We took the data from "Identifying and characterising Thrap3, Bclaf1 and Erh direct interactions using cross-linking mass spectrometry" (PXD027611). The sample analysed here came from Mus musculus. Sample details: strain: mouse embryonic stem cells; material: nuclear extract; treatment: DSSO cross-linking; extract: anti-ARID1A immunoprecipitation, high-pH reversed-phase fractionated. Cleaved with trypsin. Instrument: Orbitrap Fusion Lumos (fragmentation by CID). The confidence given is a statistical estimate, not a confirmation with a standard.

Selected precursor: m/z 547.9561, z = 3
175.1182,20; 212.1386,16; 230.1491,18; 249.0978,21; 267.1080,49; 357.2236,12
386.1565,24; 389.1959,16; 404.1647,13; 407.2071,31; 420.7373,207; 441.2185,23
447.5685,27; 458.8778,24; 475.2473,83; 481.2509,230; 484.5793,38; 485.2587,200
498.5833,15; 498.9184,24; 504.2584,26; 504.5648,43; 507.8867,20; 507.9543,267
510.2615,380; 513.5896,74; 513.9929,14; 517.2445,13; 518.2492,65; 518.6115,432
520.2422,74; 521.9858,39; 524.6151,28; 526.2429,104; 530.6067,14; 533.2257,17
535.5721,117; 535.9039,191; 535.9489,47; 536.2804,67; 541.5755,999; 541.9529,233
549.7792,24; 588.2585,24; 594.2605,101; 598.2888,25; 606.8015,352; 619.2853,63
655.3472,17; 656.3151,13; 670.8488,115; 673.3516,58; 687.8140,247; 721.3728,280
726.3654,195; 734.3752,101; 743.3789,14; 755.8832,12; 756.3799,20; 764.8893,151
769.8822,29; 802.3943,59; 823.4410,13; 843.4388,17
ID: ISTKNEEPVRSPER (confidence 0.99)
Theoretical neutral mass: 1640.8482 Da
Precursor mass error: -1.1 ppm
Intensity explained: 40%
Cleavages seen: 8 of 13
From protein: SWI/SNF complex subunit SMARCC1 (Smarcc1, P97496)
Species: Mus musculus
Stretches of unproven order: P8-E13
What each peak is: y_1 = 175.1182, y_7²⁺ = 420.7373, b_8-H2O²⁺ = 441.2185, y_11³⁺ = 447.5685, y_12³⁺ = 481.2509, y_8²⁺ = 485.2587, y_13³⁺ = 510.2615, prec-H2O³⁺ = 541.9529, y_9²⁺ = 549.7792, y_10-NH3²⁺ = 598.2888, y_10²⁺ = 606.8015, y_11²⁺ = 670.8488, b_6 = 673.3516, y_12²⁺ = 721.3728, b_13²⁺ = 734.3752, y_13-H2O²⁺ = 755.8832, y_13-NH3²⁺ = 756.3799, y_13²⁺ = 764.8893, b_7 = 802.3943, y_7-NH3 = 823.4410